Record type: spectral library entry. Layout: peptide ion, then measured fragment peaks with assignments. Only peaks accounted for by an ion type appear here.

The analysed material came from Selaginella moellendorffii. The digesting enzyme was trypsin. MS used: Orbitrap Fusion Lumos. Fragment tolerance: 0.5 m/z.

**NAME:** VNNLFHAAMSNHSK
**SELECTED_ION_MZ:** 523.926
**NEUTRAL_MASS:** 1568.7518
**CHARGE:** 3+
ProductMz|intensity|Ion
214.2|5.1|b2
441.4|4.9|b4
492.1|8.3|y9²⁺
518.0|31.1|parent-H2O³⁺
565.6|43.5|y10²⁺
622.1|20.4|y11²⁺
679.2|100.0|y12²⁺
736.2|65.4|y13²⁺
Probability correct: 99%

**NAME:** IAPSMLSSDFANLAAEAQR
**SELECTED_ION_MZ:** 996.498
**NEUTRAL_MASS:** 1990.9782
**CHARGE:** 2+
ProductMz|intensity|Ion
374.4|18.4|y3
503.5|29.4|y4
574.5|54.8|y5
575.5|16.3|y5 isotope
613.6|17.9|b6
645.6|72.2|y6
646.6|19.5|y6 isotope
758.7|28.0|y7
872.8|65.3|y8
873.7|26.1|y8 isotope
902.7|16.3|b9
903.7|12.0|b9 isotope
943.8|52.7|y9
944.7|28.9|y9 isotope
1049.8|20.0|b10
1050.7|11.9|b10 isotope
1090.9|49.1|y10
1091.8|32.6|y10 isotope
1120.8|27.2|b11
1121.8|20.2|b11 isotope
1205.9|44.8|y11
1234.9|20.9|b12
1235.9|16.4|b12 isotope
1292.9|59.8|y12
1293.9|42.1|y12 isotope
1331.0|15.8|b13-NH3
1348.0|40.4|b13
1349.0|27.4|b13 isotope
1380.0|100.0|y13
1381.0|73.8|y13 isotope
1402.0|12.9|b14-NH3
1419.0|34.1|b14
1420.0|31.7|b14 isotope
1490.0|25.5|b15
1491.0|20.0|b15 isotope
1493.0|36.2|y14
1494.0|28.6|y14 isotope
1619.1|21.4|b16
1620.1|22.3|b16 isotope
Probability correct: 99%

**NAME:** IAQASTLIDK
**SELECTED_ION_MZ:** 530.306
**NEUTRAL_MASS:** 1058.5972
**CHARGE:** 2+
ProductMz|intensity|Ion
185.2|3.1|b2
262.2|2.8|y2
313.3|5.9|b3
356.3|2.5|a4
375.3|4.9|y3
384.4|4.6|b4
429.5|15.5|y8-H2O²⁺
438.5|27.9|y8²⁺
488.4|2.7|y4
521.6|100.0|parent-H2O²⁺
589.5|4.3|y5
676.6|13.2|y6
677.6|4.0|y6 isotope
747.6|20.8|y7
748.6|6.3|y7 isotope
798.6|3.5|b8
858.6|4.3|y8-NH3
875.7|19.3|y8
876.7|7.9|y8 isotope
946.7|4.6|y9
947.7|2.8|y9 isotope
Probability correct: 99%